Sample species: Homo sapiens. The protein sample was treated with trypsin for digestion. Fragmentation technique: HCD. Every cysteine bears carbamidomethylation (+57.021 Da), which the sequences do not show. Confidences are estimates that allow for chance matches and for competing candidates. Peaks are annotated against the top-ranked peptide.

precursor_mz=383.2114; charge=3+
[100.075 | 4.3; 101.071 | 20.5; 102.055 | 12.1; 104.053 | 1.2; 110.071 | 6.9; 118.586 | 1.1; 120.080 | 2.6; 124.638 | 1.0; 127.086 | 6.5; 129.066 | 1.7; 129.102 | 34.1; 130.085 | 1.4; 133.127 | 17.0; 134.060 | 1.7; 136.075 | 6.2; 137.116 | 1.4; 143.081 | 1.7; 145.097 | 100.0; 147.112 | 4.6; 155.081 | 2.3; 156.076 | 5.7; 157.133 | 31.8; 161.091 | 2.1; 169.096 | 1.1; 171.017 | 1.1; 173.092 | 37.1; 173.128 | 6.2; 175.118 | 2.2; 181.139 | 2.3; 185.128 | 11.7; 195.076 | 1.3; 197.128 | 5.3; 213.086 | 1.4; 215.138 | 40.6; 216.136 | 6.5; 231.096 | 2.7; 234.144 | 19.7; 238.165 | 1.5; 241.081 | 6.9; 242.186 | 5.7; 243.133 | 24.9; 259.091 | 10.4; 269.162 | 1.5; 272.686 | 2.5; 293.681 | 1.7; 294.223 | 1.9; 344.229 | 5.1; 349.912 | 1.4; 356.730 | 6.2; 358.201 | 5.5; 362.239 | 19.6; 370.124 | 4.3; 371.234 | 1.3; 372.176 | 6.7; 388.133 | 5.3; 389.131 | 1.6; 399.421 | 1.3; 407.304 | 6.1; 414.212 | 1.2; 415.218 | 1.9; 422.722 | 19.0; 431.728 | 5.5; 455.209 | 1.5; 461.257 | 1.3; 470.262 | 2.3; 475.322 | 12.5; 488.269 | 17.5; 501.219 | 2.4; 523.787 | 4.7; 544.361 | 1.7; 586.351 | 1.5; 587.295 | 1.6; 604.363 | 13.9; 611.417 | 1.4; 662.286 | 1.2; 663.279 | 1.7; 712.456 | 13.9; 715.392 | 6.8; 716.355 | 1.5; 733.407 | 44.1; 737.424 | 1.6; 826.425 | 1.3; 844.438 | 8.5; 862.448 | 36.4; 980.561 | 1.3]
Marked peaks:
147.112,y1 +K
234.144,y2 +S
362.239,y3 +K
475.322,y4 +I
238.165,y4++
604.363,y5 +E
733.407,y6 +E
862.448,y7 +E
431.728,y7++
488.269,y8++ +L
523.787,y9++ +A
173.092,b2 +TA
415.218,b4 +LE
129.102,y1-H2O
130.085,y1-NH3
216.136,y2-H2O
344.229,y3-H2O
586.351,y5-H2O
293.681,y5-H2O++
715.392,y6-H2O
358.201,y6-H2O++
844.438,y7-H2O
422.722,y7-H2O++
155.081,b2-H2O
145.097,a2
157.133,int(AL-CO)
185.128,int(AL)
215.138,int(LE-CO)
231.096,int(EE-CO)
241.081,int(EE-H2O)
242.186,int(IK)
243.133,int(LE)
259.091,int(EE)
370.124,int(EEE-H2O)
372.176,int(LEE)
388.133,int(EEE)
501.219,int(LEEE)
102.055,Imm-E
Best match: TALEEEIKSK (confidence 70%) / TALQ(deam)EEIKSK (confidence 20%)
More than one sequence is compatible with the scan.